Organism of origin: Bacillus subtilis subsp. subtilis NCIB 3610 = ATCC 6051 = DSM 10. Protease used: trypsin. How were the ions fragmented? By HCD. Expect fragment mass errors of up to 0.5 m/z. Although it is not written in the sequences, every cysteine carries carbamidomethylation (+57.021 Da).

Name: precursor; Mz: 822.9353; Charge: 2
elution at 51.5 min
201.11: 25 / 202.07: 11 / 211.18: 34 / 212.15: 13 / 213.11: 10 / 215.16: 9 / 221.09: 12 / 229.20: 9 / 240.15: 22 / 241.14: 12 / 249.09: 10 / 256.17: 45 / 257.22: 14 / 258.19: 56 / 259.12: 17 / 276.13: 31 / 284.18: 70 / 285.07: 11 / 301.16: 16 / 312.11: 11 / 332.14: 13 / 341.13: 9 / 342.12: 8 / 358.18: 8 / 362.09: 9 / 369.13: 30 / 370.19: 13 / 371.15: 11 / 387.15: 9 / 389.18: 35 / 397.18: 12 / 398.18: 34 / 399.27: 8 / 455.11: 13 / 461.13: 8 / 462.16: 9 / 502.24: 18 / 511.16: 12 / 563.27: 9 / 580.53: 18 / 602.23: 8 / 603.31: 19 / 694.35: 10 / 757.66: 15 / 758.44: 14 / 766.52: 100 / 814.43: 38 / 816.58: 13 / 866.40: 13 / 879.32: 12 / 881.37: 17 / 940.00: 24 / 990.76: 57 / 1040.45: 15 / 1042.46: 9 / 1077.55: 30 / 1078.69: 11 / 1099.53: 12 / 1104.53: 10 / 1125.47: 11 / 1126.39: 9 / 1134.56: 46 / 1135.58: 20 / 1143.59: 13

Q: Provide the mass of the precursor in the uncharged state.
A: 1643.856 Da, obtained as 2 × (m/z − 1.00728).

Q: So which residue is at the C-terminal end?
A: Lysine (K).

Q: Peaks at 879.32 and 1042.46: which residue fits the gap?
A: The interval measures 163.14 and matches tyrosine (Y), residue mass 163.06.

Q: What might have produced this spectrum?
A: IPWNGPVDYTLLEK
Confidence in the match: very strong, 99%

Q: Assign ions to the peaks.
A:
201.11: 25 [unassigned] / 202.07: 11 [unassigned] / 211.18: 34 [b(2)] / 212.15: 13 [unassigned] / 213.11: 10 [unassigned] / 215.16: 9 [unassigned] / 221.09: 12 [unassigned] / 229.20: 9 [unassigned] / 240.15: 22 [unassigned] / 241.14: 12 [unassigned] / 249.09: 10 [unassigned] / 256.17: 45 [unassigned] / 257.22: 14 [unassigned] / 258.19: 56 [unassigned] / 259.12: 17 [unassigned] / 276.13: 31 [y(2)] / 284.18: 70 [unassigned] / 285.07: 11 [unassigned] / 301.16: 16 [unassigned] / 312.11: 11 [unassigned] / 332.14: 13 [unassigned] / 341.13: 9 [unassigned] / 342.12: 8 [unassigned] / 358.18: 8 [unassigned] / 362.09: 9 [unassigned] / 369.13: 30 [a(3)] / 370.19: 13 [unassigned] / 371.15: 11 [unassigned] / 387.15: 9 [unassigned] / 389.18: 35 [y(3)] / 397.18: 12 [b(3)] / 398.18: 34 [unassigned] / 399.27: 8 [unassigned] / 455.11: 13 [unassigned] / 461.13: 8 [unassigned] / 462.16: 9 [unassigned] / 502.24: 18 [y(4)] / 511.16: 12 [b(4)] / 563.27: 9 [unassigned] / 580.53: 18 [unassigned] / 602.23: 8 [unassigned] / 603.31: 19 [y(5)] / 694.35: 10 [unassigned] / 757.66: 15 [unassigned] / 758.44: 14 [unassigned] / 766.52: 100 [y(6) or y(13)²⁺] / 814.43: 38 [unassigned] / 816.58: 13 [unassigned] / 866.40: 13 [unassigned] / 879.32: 12 [b(8)] / 881.37: 17 [y(7)] / 940.00: 24 [unassigned] / 990.76: 57 [unassigned] / 1040.45: 15 [unassigned] / 1042.46: 9 [b(9)] / 1077.55: 30 [y(9)] / 1078.69: 11 [y(9) 13C] / 1099.53: 12 [unassigned] / 1104.53: 10 [unassigned] / 1125.47: 11 [b(10)-H2O] / 1126.39: 9 [b(10)-H2O 13C] / 1134.56: 46 [y(10)] / 1135.58: 20 [y(10) 13C] / 1143.59: 13 [b(10)]